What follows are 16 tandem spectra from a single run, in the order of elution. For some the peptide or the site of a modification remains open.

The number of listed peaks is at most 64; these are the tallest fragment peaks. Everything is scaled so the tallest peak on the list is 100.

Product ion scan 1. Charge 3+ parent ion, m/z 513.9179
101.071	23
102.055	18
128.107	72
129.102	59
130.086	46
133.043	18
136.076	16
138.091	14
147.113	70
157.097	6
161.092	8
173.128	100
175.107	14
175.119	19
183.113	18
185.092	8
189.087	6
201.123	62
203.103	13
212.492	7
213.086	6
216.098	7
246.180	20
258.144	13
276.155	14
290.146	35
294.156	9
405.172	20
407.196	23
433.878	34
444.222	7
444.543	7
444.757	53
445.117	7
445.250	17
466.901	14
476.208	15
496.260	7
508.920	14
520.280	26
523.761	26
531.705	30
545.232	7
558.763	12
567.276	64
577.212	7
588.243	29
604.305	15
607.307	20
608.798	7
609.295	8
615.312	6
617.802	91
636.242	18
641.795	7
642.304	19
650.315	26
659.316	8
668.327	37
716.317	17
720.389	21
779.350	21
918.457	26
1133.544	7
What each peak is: a2 (173.128); y1 (147.113); b2 (201.123); y1-H2O (129.102); y1-NH3 (130.086); y4 (520.280); Imm-Q (101.071); y3 (407.196); y6 (720.389); y5 (607.307); Imm-E (102.055); b2-H2O (183.113); int LSIM (445.250); y2 (276.155); y2-H2O (258.144); b10 (1133.544)
Proposed sequence: VTTSQDM[+57.0215]LSIMEK (30%); else VTTSQD[+57.0215]MLSIMEK (25%); else [+57.0215]-VTTSQDMLSIMEK (5%); else something unlisted (40%)
The site of the modification is ambiguous.

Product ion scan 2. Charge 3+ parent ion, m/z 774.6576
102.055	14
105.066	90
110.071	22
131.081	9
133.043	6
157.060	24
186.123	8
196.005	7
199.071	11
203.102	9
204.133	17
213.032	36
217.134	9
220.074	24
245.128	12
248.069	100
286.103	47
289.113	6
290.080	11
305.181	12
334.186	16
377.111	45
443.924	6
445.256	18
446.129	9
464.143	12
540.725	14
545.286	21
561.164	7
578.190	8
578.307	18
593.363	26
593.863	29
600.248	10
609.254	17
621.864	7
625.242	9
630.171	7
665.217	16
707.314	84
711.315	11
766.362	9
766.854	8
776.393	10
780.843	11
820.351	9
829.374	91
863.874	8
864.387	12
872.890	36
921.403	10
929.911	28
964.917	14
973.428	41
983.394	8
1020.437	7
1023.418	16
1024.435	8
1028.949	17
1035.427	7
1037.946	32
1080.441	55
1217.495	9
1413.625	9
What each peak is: no assignments
Proposed sequence: unknown

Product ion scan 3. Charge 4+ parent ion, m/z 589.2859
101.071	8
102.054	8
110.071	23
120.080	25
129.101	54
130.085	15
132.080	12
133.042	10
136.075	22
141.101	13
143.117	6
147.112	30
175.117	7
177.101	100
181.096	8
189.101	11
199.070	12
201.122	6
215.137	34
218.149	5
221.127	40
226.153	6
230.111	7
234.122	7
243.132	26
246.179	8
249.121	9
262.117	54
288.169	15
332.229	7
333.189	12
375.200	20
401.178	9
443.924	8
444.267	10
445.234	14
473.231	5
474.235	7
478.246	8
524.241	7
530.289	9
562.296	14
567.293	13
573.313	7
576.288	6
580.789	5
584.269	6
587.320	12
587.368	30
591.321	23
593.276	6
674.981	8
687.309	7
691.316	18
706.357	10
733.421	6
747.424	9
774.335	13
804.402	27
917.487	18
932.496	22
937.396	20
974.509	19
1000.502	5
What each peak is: a1 (177.101); y1-H2O (129.101); y1 (147.112); Imm-F (120.080); Imm-H (110.071); y1-NH3 (130.085); b2 (333.189); y6 (706.357); Imm-E (102.054); Imm-Q (101.071); y4 (478.246); y5 (593.276)
Proposed sequence: [+57.0215]-FKLDDDLEHQGGHVLDHGHK (35%); else something unlisted (65%)

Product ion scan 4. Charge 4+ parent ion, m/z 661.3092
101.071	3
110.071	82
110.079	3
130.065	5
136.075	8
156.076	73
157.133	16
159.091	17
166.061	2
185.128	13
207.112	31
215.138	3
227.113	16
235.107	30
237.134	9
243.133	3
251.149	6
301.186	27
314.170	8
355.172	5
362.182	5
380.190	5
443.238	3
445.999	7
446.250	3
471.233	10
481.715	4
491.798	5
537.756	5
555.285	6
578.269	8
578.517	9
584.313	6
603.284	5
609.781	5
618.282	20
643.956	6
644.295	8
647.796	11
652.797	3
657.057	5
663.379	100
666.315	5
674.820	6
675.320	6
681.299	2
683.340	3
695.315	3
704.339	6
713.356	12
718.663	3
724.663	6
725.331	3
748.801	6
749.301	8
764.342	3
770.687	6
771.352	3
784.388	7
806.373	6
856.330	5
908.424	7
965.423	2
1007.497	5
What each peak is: Imm-H (110.071); y1 (156.076); a2 (207.112); b2 (235.107); y11(2+) (618.282); y2 (227.113); b6 (713.356); b11(2+) (647.796); b4 (471.233); int VH (237.134); y17(3+) 13C (644.295); y7 (784.388); y12(2+) 13C (675.320); b5 (584.313); y17(3+) (643.956); y12(2+) (674.820); y19(3+) (724.663); b12(2+) (704.339); y5 (555.285); int HL (251.149); int HLE-H2O (362.182); int HLE (380.190); y6-NH3 (666.315); y3 (355.172); precursor-NH3(4+) (657.057); int LE-CO (215.138); int LE (243.133); int PMSHEL (695.315); y6 (683.340); a4 (443.238); Imm-Q (101.071); y17(2+) (965.423)
Proposed sequence: SFVHLEPMSHELPC[+57.0215]GHTQTVQAH (99%)
Backbone bonds with an ion: 12 of 22 | Order not fixed by the main ion series: S1-F2, V3-H4, P7-E11, P13-H16, T19-V20

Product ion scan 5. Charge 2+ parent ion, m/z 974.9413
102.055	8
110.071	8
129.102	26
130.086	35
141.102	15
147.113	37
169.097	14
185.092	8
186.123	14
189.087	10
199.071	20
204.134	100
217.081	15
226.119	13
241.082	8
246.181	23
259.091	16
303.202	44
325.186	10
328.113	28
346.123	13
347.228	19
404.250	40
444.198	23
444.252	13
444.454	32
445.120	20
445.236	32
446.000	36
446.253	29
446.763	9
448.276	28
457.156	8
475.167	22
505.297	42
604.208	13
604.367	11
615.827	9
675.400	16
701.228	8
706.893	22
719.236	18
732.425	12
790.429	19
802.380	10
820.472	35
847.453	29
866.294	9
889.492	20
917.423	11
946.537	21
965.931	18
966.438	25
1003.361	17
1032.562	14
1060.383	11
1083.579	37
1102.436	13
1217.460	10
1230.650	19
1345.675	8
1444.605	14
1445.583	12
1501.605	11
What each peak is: no assignments
Proposed sequence: not identified

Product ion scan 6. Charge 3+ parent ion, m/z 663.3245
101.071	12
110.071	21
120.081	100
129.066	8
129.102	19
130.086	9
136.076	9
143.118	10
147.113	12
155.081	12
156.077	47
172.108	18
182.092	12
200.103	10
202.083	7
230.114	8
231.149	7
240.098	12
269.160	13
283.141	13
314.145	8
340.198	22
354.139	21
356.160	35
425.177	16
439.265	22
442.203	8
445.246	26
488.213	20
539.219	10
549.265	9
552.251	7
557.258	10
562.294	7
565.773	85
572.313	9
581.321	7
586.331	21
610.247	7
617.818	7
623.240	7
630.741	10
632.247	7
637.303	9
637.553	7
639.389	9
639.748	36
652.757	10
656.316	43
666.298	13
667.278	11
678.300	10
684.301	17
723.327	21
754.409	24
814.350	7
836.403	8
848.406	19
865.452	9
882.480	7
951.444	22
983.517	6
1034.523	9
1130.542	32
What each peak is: Imm-F (120.081); y1 (156.077); y7 (754.409); y4 (439.265); y3 (340.198); b3-NH3 (354.139); Imm-H (110.071); b7 (684.301); b4-NH3 (425.177); b7-H2O (666.298); y2 (269.160); b2-NH3 (240.098); a1 (101.071); b7-NH3 (667.278); y6 (639.389); int QNA (314.145); b4 (442.203); b5-H2O (552.251); b8-NH3 (814.350); y9 (983.517)
Proposed sequence: QQNAQGGFSSTQDTVVALH (90%)
Backbone bonds with an ion: 9 of 18 | Order not fixed by the main ion series: Q1-A4, Q5-G7, F8-S10, T11-Q12, T14-V15

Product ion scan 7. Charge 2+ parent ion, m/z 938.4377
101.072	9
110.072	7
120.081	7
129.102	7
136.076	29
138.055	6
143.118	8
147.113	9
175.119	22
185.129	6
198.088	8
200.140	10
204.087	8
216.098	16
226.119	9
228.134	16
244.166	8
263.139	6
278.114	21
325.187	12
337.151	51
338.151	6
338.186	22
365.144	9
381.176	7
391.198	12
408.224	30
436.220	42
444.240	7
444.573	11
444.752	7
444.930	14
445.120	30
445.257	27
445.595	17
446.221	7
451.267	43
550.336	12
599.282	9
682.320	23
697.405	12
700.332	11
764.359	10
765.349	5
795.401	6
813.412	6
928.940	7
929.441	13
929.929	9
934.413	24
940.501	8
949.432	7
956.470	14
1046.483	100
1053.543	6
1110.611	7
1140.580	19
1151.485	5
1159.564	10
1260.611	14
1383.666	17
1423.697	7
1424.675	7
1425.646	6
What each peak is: a3 (337.151); y3 (451.267); Imm-Y (136.076); y2 (338.186); y1 (175.119); b2 (278.114); y9 (1140.580); y11 (1383.666); y4 (550.336); y5 (697.405); Imm-Q (101.072); b3 (365.144); precursor-NH3(2+) (929.929); Imm-F (120.081); y8 (1053.543)
Proposed sequence: YNSQN[+0.9840]QSNNQFVLYR (85%); else YNSQNQ[+0.9840]SNNQFVLYR (15%)
The site of the modification is ambiguous.
Backbone bonds with an ion: 10 of 14 | Order not fixed by the main ion series: Y1-N2, N5-Q6, N8-Q10

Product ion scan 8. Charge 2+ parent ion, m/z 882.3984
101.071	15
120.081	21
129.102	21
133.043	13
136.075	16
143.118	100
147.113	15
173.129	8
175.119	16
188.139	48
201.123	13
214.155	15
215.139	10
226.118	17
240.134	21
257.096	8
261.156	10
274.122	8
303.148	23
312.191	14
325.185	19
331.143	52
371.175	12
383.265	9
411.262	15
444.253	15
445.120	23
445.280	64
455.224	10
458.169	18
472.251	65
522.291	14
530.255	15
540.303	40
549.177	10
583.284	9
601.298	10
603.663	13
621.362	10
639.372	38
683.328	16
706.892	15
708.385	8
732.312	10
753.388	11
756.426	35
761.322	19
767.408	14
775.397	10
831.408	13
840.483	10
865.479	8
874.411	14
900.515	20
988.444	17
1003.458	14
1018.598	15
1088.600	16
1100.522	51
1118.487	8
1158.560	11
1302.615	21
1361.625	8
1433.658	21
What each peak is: a1 (143.118); y4 (472.251); b2 (331.143); a2 (303.148); y1-H2O (129.102); y13 (1433.658); y12 (1302.615); y6 (761.322); y8 (988.444); y1 (147.113); b9 (1003.458); y7 (874.411); Imm-C(cam) (133.043); y10 (1158.560); y4-NH3 (455.224); y2 (261.156); y5 (601.298); y5-H2O (583.284)
Proposed sequence: [+57.0215]-LC[+57.0215]MGSGLNLC[+57.0215]EPNNK (85%); else something unlisted (15%)
Backbone bonds with an ion: 10 of 14 | Order not fixed by the main ion series: L1-C2, G4-S5, G6-L7, P12-N13

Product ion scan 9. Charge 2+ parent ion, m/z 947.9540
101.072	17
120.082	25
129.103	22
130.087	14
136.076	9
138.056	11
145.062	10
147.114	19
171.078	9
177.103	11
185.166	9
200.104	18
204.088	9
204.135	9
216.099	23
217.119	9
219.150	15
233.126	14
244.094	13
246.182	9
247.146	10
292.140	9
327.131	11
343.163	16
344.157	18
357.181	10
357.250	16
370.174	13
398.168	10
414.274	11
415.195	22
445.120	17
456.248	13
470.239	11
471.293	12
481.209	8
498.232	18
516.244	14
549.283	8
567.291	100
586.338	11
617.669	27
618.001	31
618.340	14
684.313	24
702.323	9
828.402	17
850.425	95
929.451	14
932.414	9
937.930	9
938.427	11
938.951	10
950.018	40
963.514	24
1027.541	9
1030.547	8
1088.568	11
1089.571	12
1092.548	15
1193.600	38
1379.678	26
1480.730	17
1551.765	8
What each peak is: y4 (567.291); y6 (850.425); y9 (1193.600); y10 (1379.678); y7 (963.514); b7-H2O (684.313); b3 (216.099); y1-H2O (129.103); b5 (415.195); y1 (147.114); b4 (344.157); int AQ (200.104); b6-H2O (498.232); Imm-Q (101.072); y11 (1480.730); y8 (1092.548); y1-NH3 (130.087); b6 (516.244); b4-NH3 (327.131); y3 (470.239); b2 (145.062); precursor-H2O(2+) (938.951); b5-NH3 (398.168); int PH[+57.0215] (292.140); b7 (702.323); b9 (932.414); y12 (1551.765); y4-H2O (549.283)
Proposed sequence: SGAQATWTELPWPH[+57.0215]EK (55%); else SGAQATWTELPWPHE[+57.0215]K (20%); else something unlisted (25%)
The site of the modification is ambiguous.

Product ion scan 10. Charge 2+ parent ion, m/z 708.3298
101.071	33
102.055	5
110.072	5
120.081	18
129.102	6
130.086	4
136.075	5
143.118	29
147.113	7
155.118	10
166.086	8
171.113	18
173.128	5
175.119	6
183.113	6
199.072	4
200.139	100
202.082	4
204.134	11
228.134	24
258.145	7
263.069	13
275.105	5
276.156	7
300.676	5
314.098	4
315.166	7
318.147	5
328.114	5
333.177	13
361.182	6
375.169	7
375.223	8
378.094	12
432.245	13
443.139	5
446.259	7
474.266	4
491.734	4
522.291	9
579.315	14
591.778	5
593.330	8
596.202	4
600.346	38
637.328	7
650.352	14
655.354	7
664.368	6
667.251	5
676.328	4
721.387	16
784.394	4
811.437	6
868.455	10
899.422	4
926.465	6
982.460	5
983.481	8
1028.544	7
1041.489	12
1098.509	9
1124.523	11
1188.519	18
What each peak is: a2 (200.139); a1 (101.071); b2 (228.134); Imm-F (120.081); y10 (1188.519); int M[+15.9949]D (263.069); int M[+15.9949]DD (378.094); y9 (1041.489); y10-CH4SO (1124.523); y4 (522.291); y3 (375.223); y5 (593.330); y2-H2O (258.145); y2 (276.156); b3 (375.169); y1 (147.113); y8 (926.465); y6 (664.368); y7 (811.437); y1-H2O (129.102); Imm-E (102.055); y1-NH3 (130.086); precursor-CH4SO(2+) (676.328)
Proposed sequence: [+57.0215]-AVM[+15.9949]DDFAAFVEK (65%); else AVM[+15.9949]DDFAAFVE[+57.0215]K (10%); else something unlisted (25%)
The site of the modification is ambiguous.

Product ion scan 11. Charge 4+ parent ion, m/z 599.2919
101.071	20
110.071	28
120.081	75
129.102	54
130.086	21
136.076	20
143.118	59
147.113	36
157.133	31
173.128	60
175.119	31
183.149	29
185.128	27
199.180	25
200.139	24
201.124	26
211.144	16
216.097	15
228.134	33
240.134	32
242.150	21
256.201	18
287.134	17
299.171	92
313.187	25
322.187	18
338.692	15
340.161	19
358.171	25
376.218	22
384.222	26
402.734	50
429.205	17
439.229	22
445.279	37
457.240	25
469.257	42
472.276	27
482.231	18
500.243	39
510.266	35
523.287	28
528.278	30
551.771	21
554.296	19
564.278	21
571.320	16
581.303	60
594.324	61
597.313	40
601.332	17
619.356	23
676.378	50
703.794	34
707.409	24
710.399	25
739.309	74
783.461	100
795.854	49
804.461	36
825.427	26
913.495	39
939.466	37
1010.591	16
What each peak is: Imm-F (120.081); b13(2+) (739.309); y5 (594.324); y1-H2O (129.102); y7(2+) (402.734); b14(2+) (795.854); y7 (804.461); y1 (147.113); b12(2+) (703.794); Imm-H (110.071); y4 (523.287); b3 (358.171); y6 (707.409); y3 (376.218); y1-NH3 (130.086); Imm-Q (101.071); b3-H2O (340.161)
Proposed sequence: [+57.0215]-KGDTFSC[+57.0215]MVGHEALPLAFTQK (25%); else something unlisted (75%)

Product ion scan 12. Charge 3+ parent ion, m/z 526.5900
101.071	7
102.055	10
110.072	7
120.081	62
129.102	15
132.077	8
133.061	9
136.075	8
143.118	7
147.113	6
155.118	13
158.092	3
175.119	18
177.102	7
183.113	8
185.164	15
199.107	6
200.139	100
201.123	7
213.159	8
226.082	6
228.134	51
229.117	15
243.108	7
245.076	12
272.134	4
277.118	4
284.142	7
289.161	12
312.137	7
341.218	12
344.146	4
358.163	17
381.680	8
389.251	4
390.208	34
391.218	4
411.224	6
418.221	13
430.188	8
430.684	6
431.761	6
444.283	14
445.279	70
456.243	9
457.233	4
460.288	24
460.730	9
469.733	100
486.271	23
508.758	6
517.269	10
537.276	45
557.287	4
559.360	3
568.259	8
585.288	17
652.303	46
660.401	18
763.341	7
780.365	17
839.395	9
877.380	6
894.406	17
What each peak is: a2 (200.139); Imm-F (120.081); b2 (228.134); y5 (652.303); y4 (537.276); y3 (390.208); y1 (175.119); int IDE (358.163); y6 (780.365); b5 (585.288); y7 (894.406); int ID (229.117); b3 (341.218); y2 (289.161); int DE (245.076); Imm-E (102.055); b4 (456.243); y6-H2O(2+) (381.680); Imm-Q (101.071); int NQ (243.108); int ID-CO (201.123); y6-NH3 (763.341); y7-NH3 (877.380); a5 (557.287); y2-NH3 (272.134); int DEV (344.146); y1-NH3 (158.092)
Proposed sequence: [+57.0215]-GLIDEVNQDFTNR (70%); else something unlisted (30%)

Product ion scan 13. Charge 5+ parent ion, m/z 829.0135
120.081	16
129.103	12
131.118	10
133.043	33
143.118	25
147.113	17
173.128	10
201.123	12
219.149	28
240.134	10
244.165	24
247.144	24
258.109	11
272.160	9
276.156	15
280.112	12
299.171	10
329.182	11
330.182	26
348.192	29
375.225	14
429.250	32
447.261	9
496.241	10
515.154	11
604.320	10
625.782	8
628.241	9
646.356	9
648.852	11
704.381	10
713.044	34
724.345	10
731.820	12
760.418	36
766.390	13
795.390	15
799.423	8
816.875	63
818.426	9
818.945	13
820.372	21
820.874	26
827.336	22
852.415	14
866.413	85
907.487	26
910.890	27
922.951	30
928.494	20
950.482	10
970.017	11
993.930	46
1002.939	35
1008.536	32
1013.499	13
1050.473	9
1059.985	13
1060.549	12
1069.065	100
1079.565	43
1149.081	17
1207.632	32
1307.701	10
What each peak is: y18(2+) (1069.065); b17(2+) (866.413); b16(2+) (816.875); y18(3+) (713.044); Imm-C(cam) (133.043); b18(2+) (922.951); y19(2+) (1149.081); y19(3+) (766.390); b14(2+) (731.820); y18-NH3(2+) (1060.549); y16(2+) (970.017); b12(2+) (625.782)
Proposed sequence: KAPDAGGC[+57.0215]LH[+57.0215]ADPDLGVLC[+57.0215]PTGC[+57.0215]QLQEALLQQERPIR (20%); else KAPDAGGC[+57.0215]LHAD[+57.0215]PDLGVLC[+57.0215]PTGC[+57.0215]QLQEALLQQERPIR (5%); else KAPD[+57.0215]AGGC[+57.0215]LHADPDLGVLC[+57.0215]PTGC[+57.0215]QLQEALLQQERPIR (5%); else something unlisted (70%)
The site of the modification is ambiguous.

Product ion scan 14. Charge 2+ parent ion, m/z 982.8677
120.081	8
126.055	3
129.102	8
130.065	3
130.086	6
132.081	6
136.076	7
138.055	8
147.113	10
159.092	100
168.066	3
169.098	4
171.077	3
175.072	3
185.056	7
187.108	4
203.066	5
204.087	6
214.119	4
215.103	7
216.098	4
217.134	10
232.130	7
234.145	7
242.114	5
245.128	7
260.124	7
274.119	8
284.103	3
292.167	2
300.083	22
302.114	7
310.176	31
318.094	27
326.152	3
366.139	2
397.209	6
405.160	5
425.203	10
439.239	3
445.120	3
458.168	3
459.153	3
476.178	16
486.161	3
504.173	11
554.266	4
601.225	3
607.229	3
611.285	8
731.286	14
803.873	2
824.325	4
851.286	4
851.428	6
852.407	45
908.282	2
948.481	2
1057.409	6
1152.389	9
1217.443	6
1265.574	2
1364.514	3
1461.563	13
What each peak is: Imm-W (159.092); y2 (310.176); b3 (318.094); b3-H2O (300.083); a4 (476.178); y11(2+) (731.286); y11 (1461.563); b4 (504.173); y1 (147.113); int PF-CO (217.134); y3 (425.203); y1-H2O (129.102); int DW-CO (274.119); Imm-F (120.081); y4 (611.285); b2-H2O (185.056); int PF (245.128); Imm-Y (136.076); int DW (302.114); y8 (1057.409); y9 (1217.443); y1-NH3 (130.086); int PFC[+57.0215] (405.160); b2 (203.066); y12(2+) (824.325); b5 (601.225); b4-H2O (486.161); y10 (1364.514); a2 (175.072); y2-H2O (292.167)
Proposed sequence: DSDWPFC[+57.0215]SDEDWN[+0.9840]YK (99%)
Backbone bonds with an ion: 10 of 14 | Order not fixed by the main ion series: D1-S2, S8-D11

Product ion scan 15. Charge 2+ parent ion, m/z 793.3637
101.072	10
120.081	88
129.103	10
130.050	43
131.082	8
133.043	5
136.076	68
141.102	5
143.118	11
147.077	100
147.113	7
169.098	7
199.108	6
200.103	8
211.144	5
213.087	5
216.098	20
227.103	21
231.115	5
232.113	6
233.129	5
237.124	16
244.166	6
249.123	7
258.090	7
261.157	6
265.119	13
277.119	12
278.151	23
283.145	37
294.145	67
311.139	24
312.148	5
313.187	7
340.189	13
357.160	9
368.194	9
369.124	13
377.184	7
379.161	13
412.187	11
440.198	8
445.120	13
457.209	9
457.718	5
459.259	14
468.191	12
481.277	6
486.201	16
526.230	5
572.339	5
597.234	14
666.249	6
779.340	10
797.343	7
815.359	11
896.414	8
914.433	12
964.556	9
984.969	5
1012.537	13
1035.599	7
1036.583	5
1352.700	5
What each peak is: y1 (147.077); Imm-F (120.081); Imm-Y (136.076); y2 (294.145); y1-NH3 (130.050); int YF-CO (283.145); int YF (311.139); b2 (227.103); int SQ (216.098); b4 (486.201); b5-H2O (597.234); int SQY (379.161); b3-H2O (369.124); y2-NH3 (277.119); b4-H2O (468.191); b8 (914.433); b7 (815.359); Imm-Q (101.072); y3 (457.209); int PC[+57.0215]V (357.160); b8-H2O (896.414); b7-H2O (797.343); int PC[+57.0215] (258.090); a2 (199.108); int SQYF (526.230); Imm-C(cam) (133.043)
Proposed sequence: EPC[+57.0215]VESLVSQYFQ (99%)
Backbone bonds with an ion: 7 of 12 | Order not fixed by the main ion series: E1-P2, C3-V4, E5-L7, S9-Q10

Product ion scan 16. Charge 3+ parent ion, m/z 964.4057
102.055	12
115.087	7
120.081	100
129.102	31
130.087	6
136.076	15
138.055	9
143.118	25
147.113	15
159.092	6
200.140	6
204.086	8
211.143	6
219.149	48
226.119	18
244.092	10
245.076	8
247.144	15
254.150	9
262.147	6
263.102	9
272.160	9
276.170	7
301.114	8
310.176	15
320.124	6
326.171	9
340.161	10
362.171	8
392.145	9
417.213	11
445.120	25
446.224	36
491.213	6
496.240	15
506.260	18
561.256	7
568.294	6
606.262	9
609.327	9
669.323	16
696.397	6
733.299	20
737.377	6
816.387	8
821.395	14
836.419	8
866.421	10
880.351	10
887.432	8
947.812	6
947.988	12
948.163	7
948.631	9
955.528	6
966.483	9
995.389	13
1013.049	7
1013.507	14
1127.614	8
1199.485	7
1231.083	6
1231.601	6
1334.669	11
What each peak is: Imm-F (120.081); y4 (446.224); y1-H2O (129.102); a1 (143.118); y7 (733.299); b4 (506.260); b5 (669.323); Imm-Y (136.076); y1 (147.113); y9 (995.389); b3-H2O (417.213); int GDA (244.092); b2 (272.160); b2-H2O (254.150); int FD (263.102); b6 (816.387); b7 (887.432); int AGGD (301.114); y11 (1199.485); y5 (561.256); y1-NH3 (130.087); int FDG (320.124)
Proposed sequence: [+57.0215]-LTYAYFAGGDAGDAFDGFDFGDDPSDK (35%); else something unlisted (65%)

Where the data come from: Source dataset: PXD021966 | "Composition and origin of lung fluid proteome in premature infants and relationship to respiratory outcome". Derived from Homo sapiens. Conditions of this sample: material: blood plasma; clinical group: intubated premature infant with lung injury. Proteolysis: trypsin. Fragmentation by HCD; spectra measured on Q Exactive.